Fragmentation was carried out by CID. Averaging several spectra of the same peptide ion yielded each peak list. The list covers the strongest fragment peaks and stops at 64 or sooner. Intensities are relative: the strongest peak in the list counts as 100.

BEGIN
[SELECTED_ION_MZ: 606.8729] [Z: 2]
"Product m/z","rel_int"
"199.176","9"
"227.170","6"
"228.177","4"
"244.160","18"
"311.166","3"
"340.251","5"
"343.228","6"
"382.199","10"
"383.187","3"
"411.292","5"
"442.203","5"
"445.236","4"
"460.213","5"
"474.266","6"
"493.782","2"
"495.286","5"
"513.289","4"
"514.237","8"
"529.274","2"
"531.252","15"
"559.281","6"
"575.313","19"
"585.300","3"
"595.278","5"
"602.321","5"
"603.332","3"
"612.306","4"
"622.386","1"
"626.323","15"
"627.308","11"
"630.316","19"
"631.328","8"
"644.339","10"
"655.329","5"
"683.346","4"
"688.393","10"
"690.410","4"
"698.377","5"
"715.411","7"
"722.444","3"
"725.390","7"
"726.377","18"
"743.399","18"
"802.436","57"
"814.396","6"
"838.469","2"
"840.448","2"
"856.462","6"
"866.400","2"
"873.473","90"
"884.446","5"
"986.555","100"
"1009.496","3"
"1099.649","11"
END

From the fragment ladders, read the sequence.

Since the precursor at m/z 606.8729 has charge 2+, its neutral mass is 1211.731 Da.

y series, read from the C-terminus, beginning at water plus a proton (19.018):
y2 244.160: +225.142 = tentatively K + P, order unknown
y3 343.228: +99.068 = V
y4 474.266: +131.038 = M
y5 575.313: +101.047 = T
y6 688.393: +113.080 = L/I
y7 802.436: +114.043 = N
y8 873.473: +71.037 = A
y9 986.555: +113.082 = L/I
y10 1099.649: +113.094 = L/I
From the end of the y ladder to the whole peptide (MH+): 113.09 = L/I

Reading from the N-terminal end, the b series starts at a proton (1.007):
b2 227.170: +226.163 = a gap consistent with L/I + L/I
b3 340.251: +113.081 = L/I
b4 411.292: +71.041 = A

Reading, N- to C-terminus: LLLANLTMV<gap 225.142> (unresolved stretches are given as masses). Read L as L or I.

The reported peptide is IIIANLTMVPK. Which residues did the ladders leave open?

- PK: calculated 225.148, observed 225.142
Total: 1211.731 Da calculated, 1211.731 Da from the precursor.

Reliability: 99%
Assigned peaks:
| m/z | ion |
|---|---|
| 986.555 | y9 |
| 873.473 | y8 |
| 802.436 | y7 |
| 575.313 | y5 |
| 244.160 | y2 |
| 1099.649 | y10 |
| 688.393 | y6 |
| 199.176 | a2 |
| 227.170 | b2 |
| 343.228 | y3 |
| 474.266 | y4 |
| 460.213 | int(NLTM) |
| 340.251 | b3 |
| 411.292 | b4 |
| 445.236 | int(LTMV) |
| 722.444 | b7-NH3 |
| 493.782 | y9^2+ |